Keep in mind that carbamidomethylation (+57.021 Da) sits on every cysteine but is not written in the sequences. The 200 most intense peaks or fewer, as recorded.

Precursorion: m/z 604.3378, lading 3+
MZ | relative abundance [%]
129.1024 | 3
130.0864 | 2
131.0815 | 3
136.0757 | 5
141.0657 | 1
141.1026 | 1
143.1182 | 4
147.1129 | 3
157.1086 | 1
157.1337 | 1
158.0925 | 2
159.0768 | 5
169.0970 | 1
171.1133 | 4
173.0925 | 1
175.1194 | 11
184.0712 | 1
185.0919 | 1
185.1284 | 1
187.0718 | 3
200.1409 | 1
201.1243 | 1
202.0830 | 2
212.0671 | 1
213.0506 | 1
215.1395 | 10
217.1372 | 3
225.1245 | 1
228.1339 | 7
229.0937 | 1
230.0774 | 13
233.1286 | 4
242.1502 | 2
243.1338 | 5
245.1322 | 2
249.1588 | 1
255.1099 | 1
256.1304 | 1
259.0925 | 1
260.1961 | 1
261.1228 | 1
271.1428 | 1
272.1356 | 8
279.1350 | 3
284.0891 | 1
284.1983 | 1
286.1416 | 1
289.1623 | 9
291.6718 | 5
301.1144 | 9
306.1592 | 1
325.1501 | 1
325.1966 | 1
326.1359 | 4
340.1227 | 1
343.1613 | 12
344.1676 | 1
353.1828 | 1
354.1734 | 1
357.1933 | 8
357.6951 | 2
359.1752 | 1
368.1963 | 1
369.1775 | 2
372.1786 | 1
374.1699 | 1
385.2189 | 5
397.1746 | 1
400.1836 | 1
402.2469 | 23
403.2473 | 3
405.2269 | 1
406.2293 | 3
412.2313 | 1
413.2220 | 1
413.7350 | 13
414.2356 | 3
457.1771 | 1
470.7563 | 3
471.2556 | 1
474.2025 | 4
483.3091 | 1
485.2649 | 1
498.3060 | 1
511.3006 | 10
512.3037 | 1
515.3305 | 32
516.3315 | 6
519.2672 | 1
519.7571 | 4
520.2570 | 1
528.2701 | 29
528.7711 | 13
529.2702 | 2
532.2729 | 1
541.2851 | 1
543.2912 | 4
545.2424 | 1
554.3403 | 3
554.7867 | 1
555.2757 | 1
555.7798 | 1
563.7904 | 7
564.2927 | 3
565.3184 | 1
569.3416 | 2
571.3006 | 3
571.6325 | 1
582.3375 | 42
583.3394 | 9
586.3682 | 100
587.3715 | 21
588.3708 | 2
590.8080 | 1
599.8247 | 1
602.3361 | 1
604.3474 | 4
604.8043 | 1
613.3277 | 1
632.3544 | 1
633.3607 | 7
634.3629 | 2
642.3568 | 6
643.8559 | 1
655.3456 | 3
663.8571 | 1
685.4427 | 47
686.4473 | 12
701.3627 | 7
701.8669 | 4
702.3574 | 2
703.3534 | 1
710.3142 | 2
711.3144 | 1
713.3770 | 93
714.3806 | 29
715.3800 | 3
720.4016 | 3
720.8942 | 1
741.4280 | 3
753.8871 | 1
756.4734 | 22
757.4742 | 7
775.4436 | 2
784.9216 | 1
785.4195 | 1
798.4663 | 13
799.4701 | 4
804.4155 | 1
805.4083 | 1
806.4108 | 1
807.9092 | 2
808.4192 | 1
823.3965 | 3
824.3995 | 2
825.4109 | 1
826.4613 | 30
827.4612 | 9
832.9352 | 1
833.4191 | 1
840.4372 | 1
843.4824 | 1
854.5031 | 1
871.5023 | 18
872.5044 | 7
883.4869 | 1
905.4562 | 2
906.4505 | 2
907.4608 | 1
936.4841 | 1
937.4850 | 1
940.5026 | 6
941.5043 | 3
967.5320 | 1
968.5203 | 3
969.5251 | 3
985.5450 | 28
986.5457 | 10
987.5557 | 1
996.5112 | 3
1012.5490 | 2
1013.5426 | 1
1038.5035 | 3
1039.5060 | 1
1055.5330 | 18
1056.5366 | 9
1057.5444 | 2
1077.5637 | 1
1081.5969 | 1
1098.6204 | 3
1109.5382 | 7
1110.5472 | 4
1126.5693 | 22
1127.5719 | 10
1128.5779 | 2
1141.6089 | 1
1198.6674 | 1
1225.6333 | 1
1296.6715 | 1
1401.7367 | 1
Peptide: RPASVAMINDAVALINR (confidence 99%)
Calculated monoisotopic mass: 1809.9883 Da | Share of listed intensity explained: 84% | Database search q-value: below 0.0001 | Source protein: 3D-(3,5/4)-trihydroxycyclohexane-1,2-dione acylhydrolase (Decyclizing) (iolD, A0A6L9JGZ5) | Organism: Photorhabdus laumondii | Precursor neutral mass: 1809.992 Da
Fragment assignments: 586.3682 (y5); 713.3770 (b7); 685.4427 (y6); 582.3375 (b6); 515.3305 (y4); 826.4613 (b8); 528.2701 (b10^2); 714.3806 (b7+i); 985.5450 (y9); 402.2469 (y3); 1126.5693 (b11); 756.4734 (y7); 587.3715 (y5+i); 871.5023 (y8); 1055.5330 (b10); 528.7711 (b10^2+i); 798.4663 (a8); 230.0774 (internal-ND); 413.7350 (b8^2); 343.1613 (internal-IND); 686.4473 (y6+i); 175.1194 (y1); 986.5457 (y9+i); 511.3006 (b5); 1127.5719 (b11+i); 301.1144 (internal-NDA); 583.3394 (b6+i); 827.4612 (b8+i); 289.1623 (y2); 1056.5366 (b10+i); 357.1933 (b7^2); 272.1356 (y2-NH3); 757.4742 (y7+i); 563.7904 (b11^2); 872.5044 (y8+i); 1109.5382 (b11-NH3); 228.1339 (internal-IN); 516.3315 (y4+i); 940.5026 (b9); 291.6718 (b6^2); 159.0768 (internal-AS); 385.2189 (y3-NH3); 171.1133 (internal-VA); 143.1182 (internal-VA-CO); 604.3474 (prec^3); 1110.5472 (b11-NH3+i); 474.2025 (internal-MIND); 799.4701 (a8+i); 519.7571 (b10-NH3^2); 715.3800 (b7+2i); 969.5251 (y9-NH3+i); 470.7563 (b9^2); 554.3403 (a6); 217.1372 (internal-MI-CO); 968.5203 (y9-NH3); 1098.6204 (y10); 564.2927 (b11^2+i); 1038.5035 (b10-NH3); 131.0815 (internal-AS-CO); 187.0718 (internal-DA); 941.5043 (b9+i); 403.2473 (y3+i); 414.2356 (b8^2+i); 245.1322 (internal-MI); 1057.5444 (b10+2i); 357.6951 (b7^2+i); 158.0925 (y1-NH3); 242.1502 (internal-AVA); 202.0830 (internal-ND-CO); 588.3708 (y5+2i); 569.3416 (y5-NH3); 1128.5779 (b11+2i); 529.2702 (b10^2+2i); 555.2757 (b11-NH3^2); 520.2570 (b10-NH3^2+i); 483.3091 (a5); 1296.6715 (b13); 157.1337 (internal-AL-CO); 412.2313 (b4); 1039.5060 (b10-NH3+i); 471.2556 (b9^2+i); 519.2672 (b10-H2O^2); 400.1836 (internal-NDAV); 359.1752 (internal-MIN); 1081.5969 (y10-NH3); 344.1676 (internal-IND+i); 987.5557 (y9+2i); 498.3060 (y4-NH3); 613.3277 (b12^2); 1225.6333 (b12); 967.5320 (y9-H2O); 554.7867 (b11-H2O^2); 286.1416 (internal-DAV); 185.1284 (internal-AL); 256.1304 (internal-PAS); 141.1026 (internal-PA-CO); 284.1983 (internal-VAL); 555.7798 (b11-NH3^2+i); 169.0970 (internal-PA); 512.3037 (b5+i); 157.1086 (y1-H2O); 325.1966 (b3); 200.1409 (internal-IN-CO); 141.0657 (internal-AS-H2O)

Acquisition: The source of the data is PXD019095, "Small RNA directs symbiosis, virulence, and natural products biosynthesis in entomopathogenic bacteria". Derived from Photorhabdus laumondii. Protein digestion was performed with trypsin. Measured on Q Exactive.